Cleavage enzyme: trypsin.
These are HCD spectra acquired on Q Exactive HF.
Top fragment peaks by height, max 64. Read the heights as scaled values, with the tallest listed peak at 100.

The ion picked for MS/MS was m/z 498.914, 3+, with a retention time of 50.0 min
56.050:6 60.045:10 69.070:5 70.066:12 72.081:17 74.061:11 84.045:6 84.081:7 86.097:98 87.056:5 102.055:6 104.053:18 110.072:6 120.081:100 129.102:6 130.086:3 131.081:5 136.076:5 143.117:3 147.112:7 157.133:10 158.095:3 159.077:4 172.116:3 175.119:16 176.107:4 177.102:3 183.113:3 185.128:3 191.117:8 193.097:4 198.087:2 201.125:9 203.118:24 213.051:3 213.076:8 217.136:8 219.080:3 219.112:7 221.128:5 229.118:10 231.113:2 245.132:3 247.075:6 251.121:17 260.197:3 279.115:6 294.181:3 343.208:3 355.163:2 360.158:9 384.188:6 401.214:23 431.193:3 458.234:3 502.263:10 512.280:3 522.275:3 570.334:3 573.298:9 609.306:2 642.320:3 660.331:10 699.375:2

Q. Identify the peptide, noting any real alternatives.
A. IDMIASGFSATPER - 99%

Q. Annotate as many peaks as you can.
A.
m/z 60.045: immonium S
m/z 70.066: immonium P
m/z 74.061: immonium T
m/z 84.045: immonium E-H2O
m/z 86.097: immonium L/I
m/z 102.055: immonium E
m/z 104.053: immonium M
m/z 120.081: immonium F
m/z 131.081: int AS-CO
m/z 157.133: int IA-CO
m/z 159.077: int AS
m/z 175.119: y1+
m/z 185.128: int IA
m/z 201.125: a2+
m/z 217.136: int MI-CO
m/z 219.080: int DM-CO
m/z 229.118: b2+
m/z 245.132: int MI
m/z 247.075: int DM
m/z 360.158: b3+
m/z 384.188: y3-NH3+
m/z 401.214: y3+
m/z 431.193: int DMIA
m/z 502.263: y4+
m/z 573.298: y5+
m/z 642.320: y6-H2O+
m/z 660.331: y6+
Probably mixed in: RVSLNEAISPMFK (3+), giving y1+ 147.112, y2+ 294.181, b3+ 343.208, y4+ 522.275, b5+ 570.334, y5+ 609.306, b6+ 699.375